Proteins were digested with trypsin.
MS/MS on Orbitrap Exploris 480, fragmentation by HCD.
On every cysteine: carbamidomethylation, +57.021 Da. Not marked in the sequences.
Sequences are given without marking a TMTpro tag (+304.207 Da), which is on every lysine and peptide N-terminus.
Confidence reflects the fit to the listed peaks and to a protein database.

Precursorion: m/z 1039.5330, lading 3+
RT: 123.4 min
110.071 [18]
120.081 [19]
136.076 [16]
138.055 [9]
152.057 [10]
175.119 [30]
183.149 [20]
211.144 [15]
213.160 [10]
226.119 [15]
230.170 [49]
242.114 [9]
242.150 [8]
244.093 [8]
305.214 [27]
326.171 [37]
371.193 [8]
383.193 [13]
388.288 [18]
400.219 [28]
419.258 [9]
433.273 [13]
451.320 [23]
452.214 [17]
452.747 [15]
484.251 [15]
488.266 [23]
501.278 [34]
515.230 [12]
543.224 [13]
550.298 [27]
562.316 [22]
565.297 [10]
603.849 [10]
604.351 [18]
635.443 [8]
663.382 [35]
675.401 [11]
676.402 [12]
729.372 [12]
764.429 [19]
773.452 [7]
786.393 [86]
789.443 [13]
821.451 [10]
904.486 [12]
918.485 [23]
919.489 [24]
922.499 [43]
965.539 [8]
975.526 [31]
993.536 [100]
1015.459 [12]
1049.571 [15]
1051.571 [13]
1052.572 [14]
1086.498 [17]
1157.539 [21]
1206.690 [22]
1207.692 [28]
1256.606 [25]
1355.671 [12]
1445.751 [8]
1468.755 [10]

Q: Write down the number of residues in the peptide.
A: Residue count: 27.

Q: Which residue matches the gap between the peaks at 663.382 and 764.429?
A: The spacing of 101.047 matches threonine (T), whose residue mass is 101.048.

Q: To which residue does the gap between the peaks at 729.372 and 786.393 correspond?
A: The gap is 57.021, which matches glycine (G), residue mass 57.021.

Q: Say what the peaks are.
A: 993.536 [b7] | 786.393 [y7] | 922.499 [b6] | 326.171 [int. PLD] | 663.382 [b3] | 501.278 [y4] | 975.526 [b7-18] | 175.119 [y1] | 305.214 [cleaved tag] | 550.298 [b2] | 1256.606 [y12] | 1157.539 [y11] | 183.149 [int. PL-28] | 764.429 [b4] | 1086.498 [y10] | 484.251 [y4-17] | 211.144 [int. PL] | 226.119 [int. PQ] | 383.193 [int. PLDG] | 543.224 [int. PLDGC] | 1015.459 [y9] | 1355.671 [y13] | 729.372 [y6] | 904.486 [b6-18] | 821.451 [b5] | 213.160 [int. LV] | 1468.755 [y14] | 419.258 [b1] | 965.539 [a7] | 242.150 [int. VAA]

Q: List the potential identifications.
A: NMITGTAPLDGCILVVAANDGPMPQTR
Certainty: 0.99
Further peaks fit a co-eluting peptide: QELNEPPKQSTSFLVLQEILESEEKGDPNKPSGFR [z=5] - 562.316 [b2] | 675.401 [b3] | 789.443 [b4] | 918.485 [b5] | 1206.690 [y8]